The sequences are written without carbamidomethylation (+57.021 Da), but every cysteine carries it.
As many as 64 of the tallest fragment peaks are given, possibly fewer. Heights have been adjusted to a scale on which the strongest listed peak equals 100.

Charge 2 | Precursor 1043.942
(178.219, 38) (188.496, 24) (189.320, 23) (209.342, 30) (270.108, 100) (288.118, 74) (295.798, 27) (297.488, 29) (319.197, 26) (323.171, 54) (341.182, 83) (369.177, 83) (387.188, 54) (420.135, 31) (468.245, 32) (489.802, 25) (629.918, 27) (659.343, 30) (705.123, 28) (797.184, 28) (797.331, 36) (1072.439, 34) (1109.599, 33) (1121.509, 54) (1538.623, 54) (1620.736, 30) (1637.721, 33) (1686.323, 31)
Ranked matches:
#1 EGTVVDADDLM[Oxidation]QDM[Oxidation]TDTAK (confidence 90%)
Mods: oxidation on M11 and oxidation on M14; Molecular formula: C82H135N21O38S2; Calculated mass: 2085.8718 Da; Matched intensity: 40%; Backbone bonds with an ion: 4 of 18; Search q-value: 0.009; Taxon: Flavobacterium johnsoniae
Peaks accounted for:
ion	m/z
b3-H2O	270.108
b3	288.118
y3	319.197
b4-H2O	369.177
b4	387.188
b5-H2O	468.245
y7	797.331
y10-CH4SO	1121.509

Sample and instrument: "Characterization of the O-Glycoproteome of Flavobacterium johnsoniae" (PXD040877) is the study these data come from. Species: Flavobacterium johnsoniae UW101. The sample: strain: UW101; extract: SDS-PAGE gel bands, trypsin digest. Proteins were digested with trypsin. Acquisition instrument: Orbitrap Fusion Lumos.